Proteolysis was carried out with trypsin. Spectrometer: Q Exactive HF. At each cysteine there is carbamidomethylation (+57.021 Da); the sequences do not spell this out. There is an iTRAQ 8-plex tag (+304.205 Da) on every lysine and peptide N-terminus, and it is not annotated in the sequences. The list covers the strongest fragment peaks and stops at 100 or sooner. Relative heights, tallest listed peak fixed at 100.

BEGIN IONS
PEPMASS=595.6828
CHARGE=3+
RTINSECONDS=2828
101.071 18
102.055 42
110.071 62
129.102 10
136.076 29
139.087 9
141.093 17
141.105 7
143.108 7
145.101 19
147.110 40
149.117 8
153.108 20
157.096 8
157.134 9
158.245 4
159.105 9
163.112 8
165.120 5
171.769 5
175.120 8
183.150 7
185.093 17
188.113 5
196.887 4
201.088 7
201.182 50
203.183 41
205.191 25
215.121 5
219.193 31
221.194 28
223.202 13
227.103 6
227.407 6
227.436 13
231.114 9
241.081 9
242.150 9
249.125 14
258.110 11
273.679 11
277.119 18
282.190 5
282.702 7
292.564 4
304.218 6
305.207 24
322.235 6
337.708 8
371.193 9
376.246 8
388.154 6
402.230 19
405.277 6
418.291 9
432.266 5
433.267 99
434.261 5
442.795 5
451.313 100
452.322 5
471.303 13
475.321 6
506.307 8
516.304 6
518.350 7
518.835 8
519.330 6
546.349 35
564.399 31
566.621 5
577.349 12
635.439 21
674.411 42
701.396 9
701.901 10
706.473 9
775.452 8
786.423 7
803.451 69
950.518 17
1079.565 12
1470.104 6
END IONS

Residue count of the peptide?
It has 10 residues.

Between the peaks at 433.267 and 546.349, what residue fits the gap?
With a residue mass of 113.084, leucine or isoleucine (L/I) matches the gap of 113.082.

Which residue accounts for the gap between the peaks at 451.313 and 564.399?
Between the peaks lies a gap of 113.086, matching leucine or isoleucine (L/I), for which the residue mass is 113.084.

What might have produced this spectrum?
1. QLQEFEAAIK, probability 99%

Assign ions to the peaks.
451.313 -> y1, 564.399 -> y2, 282.702 -> y2^2, 635.439 -> y3, 706.473 -> y4, 433.267 -> b1, 546.349 -> b2, 674.411 -> b3, 803.451 -> b4, 950.518 -> b5, 1079.565 -> b6, 786.423 -> b4-17, 405.277 -> a1, 518.350 -> a2, 775.452 -> a4, 371.193 -> int. LQE, 101.071 -> imm. Q, 102.055 -> imm. E

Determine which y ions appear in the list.
y1, y2, y3 and y4.

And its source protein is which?
A-kinase anchoring protein 9 (AKAP9, A0A452EPF4), residues 138 to 147; it is shared, with other genes numbering 1.